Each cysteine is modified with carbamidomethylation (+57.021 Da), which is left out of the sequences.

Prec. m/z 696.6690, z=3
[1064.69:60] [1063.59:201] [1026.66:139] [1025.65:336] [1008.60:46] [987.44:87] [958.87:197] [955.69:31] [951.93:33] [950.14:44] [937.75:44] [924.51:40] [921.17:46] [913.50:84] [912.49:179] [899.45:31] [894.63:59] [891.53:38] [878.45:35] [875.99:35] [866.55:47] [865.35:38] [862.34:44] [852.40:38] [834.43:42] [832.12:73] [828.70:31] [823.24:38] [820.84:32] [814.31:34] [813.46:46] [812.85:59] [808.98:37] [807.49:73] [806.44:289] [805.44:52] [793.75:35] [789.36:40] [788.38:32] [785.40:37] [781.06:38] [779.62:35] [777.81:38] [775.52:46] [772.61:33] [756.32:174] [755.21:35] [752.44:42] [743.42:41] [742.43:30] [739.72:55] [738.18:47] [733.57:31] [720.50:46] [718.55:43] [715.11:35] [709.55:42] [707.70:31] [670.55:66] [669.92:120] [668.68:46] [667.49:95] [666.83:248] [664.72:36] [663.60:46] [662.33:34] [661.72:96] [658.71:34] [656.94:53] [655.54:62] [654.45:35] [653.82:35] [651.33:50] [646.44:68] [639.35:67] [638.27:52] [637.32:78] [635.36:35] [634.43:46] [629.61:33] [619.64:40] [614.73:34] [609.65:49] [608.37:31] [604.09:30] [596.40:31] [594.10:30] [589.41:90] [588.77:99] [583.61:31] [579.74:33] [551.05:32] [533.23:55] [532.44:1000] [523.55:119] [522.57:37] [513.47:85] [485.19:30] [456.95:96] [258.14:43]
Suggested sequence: PGGDVSGWGVLPCPVAHTQGP
Reliability: secure
Molecular formula: C92H138N26O28S; Error: -2.1 ppm; Share of listed intensity explained: 48%; Backbone bonds with an ion: 6 of 20; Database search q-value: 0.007; From protein: LHFPL tetraspan subfamily member 4 protein (Lhfpl4, Q5U4E0); Neutral mass: 2086.985 Da; Order not shown by the fragments: P1-W8, P12-C13, V15-P21
Peak identities:
* 456.95 = b10^2
* 513.47 = b11^2 or b6
* 523.55 = y10-H2O^2
* 532.44 = y10^2
* 588.77 = y11^2
* 666.83 = y13^2
* 709.55 = y7
* 756.32 = b8
* 806.44 = y8
* 807.49 = y8 iso1
* 813.46 = b9
* 912.49 = b10
* 913.50 = b10 iso1
* 958.87 = b19^2 or y19-H2O^2
* 1025.65 = b11
* 1026.66 = b11 iso1
* 1063.59 = y10
* 1064.69 = y10 iso1

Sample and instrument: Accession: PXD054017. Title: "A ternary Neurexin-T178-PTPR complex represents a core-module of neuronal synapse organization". Species listed for the study: Mus musculus and Rattus norvegicus. The sample: material: brain membrane fraction; treatment: affinity purification with anti-GBRA1; method: Orbitrap Elite, CID top10. The protease here was trypsin. The fragment scans are low resolution (about ±0.5 m/z).